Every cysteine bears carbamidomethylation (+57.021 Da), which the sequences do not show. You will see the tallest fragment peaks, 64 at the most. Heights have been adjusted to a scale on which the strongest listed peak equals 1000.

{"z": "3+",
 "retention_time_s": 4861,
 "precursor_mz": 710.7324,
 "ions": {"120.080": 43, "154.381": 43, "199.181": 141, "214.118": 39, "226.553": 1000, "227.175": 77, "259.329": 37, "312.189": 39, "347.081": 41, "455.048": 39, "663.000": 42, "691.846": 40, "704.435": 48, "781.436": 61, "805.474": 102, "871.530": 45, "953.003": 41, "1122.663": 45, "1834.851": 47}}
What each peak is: 704.435 = y7 | 805.474 = y8 | 1122.663 = y11 | 781.436 = y15²⁺ | 227.175 = b2 | 199.181 = a2 | 120.080 = imm. F
Proposed peptides:
- IIVNEPDINGFLTATVSAKK 90%
Modified residues: none | Molecular formula: C96H160N24O30 | Monoisotopic mass: 2129.1732 Da | Error: +1.0 ppm | Backbone bonds with an ion: 5 of 19 | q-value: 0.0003 | From protein: Carbohydrate ABC transporter substrate-binding protein, CUT1 family (SAMN02745226_00441, A0A1M7S4G9) | Protein positions: 53-72 | Species: Fervidobacterium gondwanense | Stretches of unproven order: V3-E5, P6-N9, G10-L12, A14-K20

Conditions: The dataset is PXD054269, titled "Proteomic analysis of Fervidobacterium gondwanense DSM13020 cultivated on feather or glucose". Material from Fervidobacterium gondwanense DSM 13020 was analysed. Sample conditions: strain: DSM 13020; genome: CP126501. The peptides come from proteins digested with trypsin. Mass spectrometer: Orbitrap Exploris 480.